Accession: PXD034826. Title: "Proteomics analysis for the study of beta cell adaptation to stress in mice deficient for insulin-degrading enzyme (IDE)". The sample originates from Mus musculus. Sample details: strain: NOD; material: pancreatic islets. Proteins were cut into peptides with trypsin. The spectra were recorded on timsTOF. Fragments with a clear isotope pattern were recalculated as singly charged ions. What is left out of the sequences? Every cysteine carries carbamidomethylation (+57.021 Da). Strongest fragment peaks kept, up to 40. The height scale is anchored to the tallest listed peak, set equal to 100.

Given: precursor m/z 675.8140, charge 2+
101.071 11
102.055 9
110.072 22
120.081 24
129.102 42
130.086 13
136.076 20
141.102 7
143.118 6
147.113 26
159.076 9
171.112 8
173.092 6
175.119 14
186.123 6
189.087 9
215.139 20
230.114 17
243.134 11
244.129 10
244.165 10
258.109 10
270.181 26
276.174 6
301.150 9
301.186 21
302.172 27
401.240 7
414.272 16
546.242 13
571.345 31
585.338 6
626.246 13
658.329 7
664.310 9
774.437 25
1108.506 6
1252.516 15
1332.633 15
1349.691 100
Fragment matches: imm E (102.055), y1-H2O (129.102), y1-NH3 (130.086), y1 (147.113), a2 (215.139), b2 (243.134), y5-NH3 (546.242), y6 (664.310), y10 (1108.506)
Sequence: LENCGITAANCK
Confidence: 0.90
Lower-ranked matches: n/a
Modifications: only the fixed ones; Molecular formula: C53H91N17O20S2; Calculated mass: 1349.6068 Da; Matched intensity: 23%; Bond coverage: 3 of 11; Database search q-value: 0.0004; From protein: Ribonuclease inhibitor (Rnh1, Q91VI7); Location: 201-212; Measured neutral mass: 1349.613 Da